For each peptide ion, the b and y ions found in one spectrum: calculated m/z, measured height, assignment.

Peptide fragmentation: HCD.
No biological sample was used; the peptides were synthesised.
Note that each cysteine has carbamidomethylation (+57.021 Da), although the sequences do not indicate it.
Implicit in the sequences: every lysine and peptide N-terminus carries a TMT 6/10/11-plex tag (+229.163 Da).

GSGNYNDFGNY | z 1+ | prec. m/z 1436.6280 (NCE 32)
287.192 : 4 "b1"
374.224 : 6 "b2"
431.245 : 6 "b3"
545.288 : 28 "b4"
708.351 : 17 "b5"
822.394 : 21 "b6"
937.421 : 100 "b7"
1084.490 : 16 "b8"
1141.511 : 13 "b9"
1255.554 : 16 "b10"

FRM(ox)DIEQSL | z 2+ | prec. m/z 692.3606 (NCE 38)
132.102 : 50 "y1"
219.134 : 92 "y2"
347.193 : 17 "y3"
377.239 : 8 "b1"
398.205 : 100 "b4++"
454.747 : 8 "b5++"
519.268 : 50 "b6++"
533.340 : 8 "b2"
583.297 : 50 "b7++"
626.813 : 25 "b8++"
795.402 : 8 "b4"
1165.587 : 25 "b7"

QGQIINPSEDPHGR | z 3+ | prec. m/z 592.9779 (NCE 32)
175.119 : 3 "y1"
232.140 : 4 "y2"
233.630 : 5 "y4++"
358.229 : 4 "b1"
369.199 : 2 "y3"
399.180 : 2 "y7++"
415.250 : 4 "b2"
447.707 : 35 "y8++"
466.252 : 64 "y4"
504.728 : 6 "y9++"
543.309 : 74 "b3"
581.279 : 9 "y5"
656.393 : 100 "b4"
710.322 : 12 "y6"
769.477 : 30 "b5"
797.354 : 16 "y7"
883.520 : 28 "b6"
894.406 : 61 "y8"
1008.449 : 31 "y9"
1121.533 : 3 "y10"
1311.674 : 2 "b10"

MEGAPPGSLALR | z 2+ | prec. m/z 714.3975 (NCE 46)
175.119 : 72 "y1"
288.203 : 7 "y2"
359.240 : 8 "y3"
361.211 : 32 "b1"
472.324 : 5 "y4"
490.253 : 37 "b2"
547.275 : 66 "b3"
559.356 : 4 "y5"
616.378 : 5 "y6"
618.312 : 100 "b4"
713.430 : 10 "y7"
715.365 : 7 "b5"
810.483 : 19 "y8"
869.439 : 5 "b7"
881.520 : 2 "y9"
938.542 : 14 "y10"
956.471 : 9 "b8"
1067.584 : 5 "y11"

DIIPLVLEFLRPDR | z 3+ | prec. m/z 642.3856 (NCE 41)
175.119 : 61 "y1"
328.696 : 3 "y5++"
345.197 : 38 "b1"
387.199 : 15 "y3"
402.230 : 8 "y6++"
458.281 : 55 "b2"
523.293 : 4 "y8++"
571.365 : 100 "b3"
668.418 : 8 "b4"
677.896 : 35 "y11++"
734.438 : 3 "y12++"
781.502 : 41 "b5"
790.980 : 4 "y13++"
876.019 : 21 "b13++"
880.570 : 17 "b6"
1354.784 : 4 "y11"

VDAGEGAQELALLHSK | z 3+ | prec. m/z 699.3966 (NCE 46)
300.687 : 18 "y3++"
329.239 : 17 "b1"
376.276 : 41 "y1"
444.266 : 47 "b2"
463.308 : 100 "y2"
515.303 : 25 "b3"
572.324 : 36 "b4"
600.367 : 37 "y3"
701.367 : 38 "b5"
713.451 : 10 "y4"
758.388 : 78 "b6"
826.535 : 3 "y5"
829.425 : 40 "b7"
897.572 : 3 "y6"
957.484 : 18 "b8"
1086.526 : 19 "b9"
1199.611 : 3 "b10"
1270.648 : 2 "b11"

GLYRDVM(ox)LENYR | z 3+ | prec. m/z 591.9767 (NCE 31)
175.119 : 100 "y1"
360.224 : 33 "b4++"
417.737 : 100 "b5++"
452.225 : 67 "y3"
563.339 : 33 "b3"
581.268 : 67 "y4"
661.852 : 67 "b9++"
694.352 : 67 "y5"
718.874 : 67 "b10++"
800.406 : 33 "b11++"

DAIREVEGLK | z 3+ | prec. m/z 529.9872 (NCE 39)
343.213 : 3 "b4++"
345.197 : 4 "b1"
376.276 : 7 "y1"
407.735 : 2 "b5++"
416.234 : 4 "b2"
489.360 : 2 "y2"
521.790 : 4 "b7++"
529.318 : 5 "b3"
530.322 : 100 "y7++"
546.381 : 9 "y3"
550.301 : 1 "b8++"
606.843 : 1 "b9++"
622.382 : 8 "y9++"
675.424 : 5 "y4"
774.492 : 2 "y5"
903.535 : 1 "y6"

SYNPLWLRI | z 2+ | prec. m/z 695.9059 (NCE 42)
288.203 : 11 "y2"
317.202 : 25 "b1"
401.287 : 5 "y3"
480.266 : 23 "b2"
587.366 : 5 "y4"
594.308 : 100 "b3"
691.361 : 14 "b4"
797.503 : 11 "y6"
804.445 : 38 "b5"
911.546 : 4 "y7"
990.525 : 6 "b6"
1074.609 : 4 "y8"
1103.609 : 4 "b7"

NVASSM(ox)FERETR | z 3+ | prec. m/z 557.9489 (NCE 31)
175.119 : 25 "y1"
276.167 : 100 "y2"
281.159 : 25 "y4++"
443.282 : 12 "b2"
514.319 : 12 "b3"
698.840 : 75 "b10++"

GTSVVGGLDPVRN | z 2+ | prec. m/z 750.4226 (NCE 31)
287.192 : 2 "b1"
388.239 : 3 "b2"
475.271 : 4 "b3"
485.283 : 100 "y4"
556.807 : 1 "y11++"
574.340 : 9 "b4"
673.408 : 9 "b5"
684.396 : 13 "b12++"
730.430 : 2 "b6"
787.451 : 2 "b7"
827.437 : 3 "y8"
900.535 : 3 "b8"
926.505 : 2 "y9"
1015.562 : 49 "b9"

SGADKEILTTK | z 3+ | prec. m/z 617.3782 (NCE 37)
317.202 : 20 "b1"
374.224 : 7 "b2"
376.276 : 85 "y1"
445.261 : 12 "b3"
459.276 : 17 "b5++"
477.323 : 37 "y2"
523.798 : 100 "b6++"
560.288 : 83 "b4"
578.371 : 59 "y3"
580.340 : 59 "b7++"
636.882 : 46 "b8++"
645.924 : 95 "y7++"
691.455 : 49 "y4"
737.930 : 7 "b10++"
738.956 : 7 "y9++"
767.466 : 22 "y10++"
804.539 : 27 "y5"
933.582 : 12 "y6"
1046.588 : 7 "b6"
1159.672 : 5 "b7"